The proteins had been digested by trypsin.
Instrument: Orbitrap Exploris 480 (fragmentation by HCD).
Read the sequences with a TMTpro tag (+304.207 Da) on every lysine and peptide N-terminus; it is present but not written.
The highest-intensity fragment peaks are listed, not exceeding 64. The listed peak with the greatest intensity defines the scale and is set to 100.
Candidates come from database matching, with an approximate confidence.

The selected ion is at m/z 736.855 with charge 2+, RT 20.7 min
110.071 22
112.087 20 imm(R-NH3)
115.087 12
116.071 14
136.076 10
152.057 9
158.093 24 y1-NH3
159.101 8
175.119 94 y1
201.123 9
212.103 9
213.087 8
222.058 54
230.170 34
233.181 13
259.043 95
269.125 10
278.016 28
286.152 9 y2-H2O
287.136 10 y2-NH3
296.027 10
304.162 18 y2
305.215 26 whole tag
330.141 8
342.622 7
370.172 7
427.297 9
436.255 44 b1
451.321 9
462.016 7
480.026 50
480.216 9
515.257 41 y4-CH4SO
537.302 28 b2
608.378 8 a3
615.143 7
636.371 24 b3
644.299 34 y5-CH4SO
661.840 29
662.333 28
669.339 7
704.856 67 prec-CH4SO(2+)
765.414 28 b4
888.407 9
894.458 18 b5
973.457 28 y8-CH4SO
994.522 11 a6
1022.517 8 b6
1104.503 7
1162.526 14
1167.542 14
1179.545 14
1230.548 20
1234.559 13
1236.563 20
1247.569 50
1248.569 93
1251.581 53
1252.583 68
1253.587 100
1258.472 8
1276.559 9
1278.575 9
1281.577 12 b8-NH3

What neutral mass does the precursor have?
From (m/z − 1.00728) × 2 we get 1471.695 Da.

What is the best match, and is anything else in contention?
MTVEEQM(ox)ER
Confidence in the match: firm

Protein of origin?
Pleckstrin homology domain-containing family A member 5 (PLEKHA5, Q9HAU0), residues 900 to 908.